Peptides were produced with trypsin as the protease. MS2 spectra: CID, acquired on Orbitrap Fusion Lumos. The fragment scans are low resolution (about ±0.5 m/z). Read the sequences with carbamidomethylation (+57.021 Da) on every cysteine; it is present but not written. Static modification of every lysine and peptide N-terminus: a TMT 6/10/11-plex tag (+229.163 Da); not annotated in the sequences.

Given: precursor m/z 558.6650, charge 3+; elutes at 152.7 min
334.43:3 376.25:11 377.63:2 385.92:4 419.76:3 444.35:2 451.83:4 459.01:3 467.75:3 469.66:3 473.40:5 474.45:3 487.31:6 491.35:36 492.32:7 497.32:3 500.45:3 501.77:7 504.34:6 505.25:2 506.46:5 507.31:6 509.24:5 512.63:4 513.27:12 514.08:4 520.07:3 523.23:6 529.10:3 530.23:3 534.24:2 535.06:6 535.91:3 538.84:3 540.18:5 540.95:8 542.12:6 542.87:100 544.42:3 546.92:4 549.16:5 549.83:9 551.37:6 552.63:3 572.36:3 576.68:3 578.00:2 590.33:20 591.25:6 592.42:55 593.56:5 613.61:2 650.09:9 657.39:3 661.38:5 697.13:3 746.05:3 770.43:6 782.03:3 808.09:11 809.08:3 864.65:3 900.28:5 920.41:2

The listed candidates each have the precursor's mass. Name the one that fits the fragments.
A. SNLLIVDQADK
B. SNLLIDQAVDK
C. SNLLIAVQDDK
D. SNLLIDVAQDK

SNLLIDQAVDK, choice B. Counting the matched b and y ions gives 6 for A, 8 for B, 6 for C and 6 for D.

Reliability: 99%
Fragment ions: 376.25 -> y1; 491.35 -> y2; 590.33 -> y3; 661.38 -> y4; 544.42 -> b3; 657.39 -> b4; 770.43 -> b5; 542.87 -> b8^2; 592.42 -> b9^2; 650.09 -> b10^2; 492.32 -> y2+i; 591.25 -> y3+i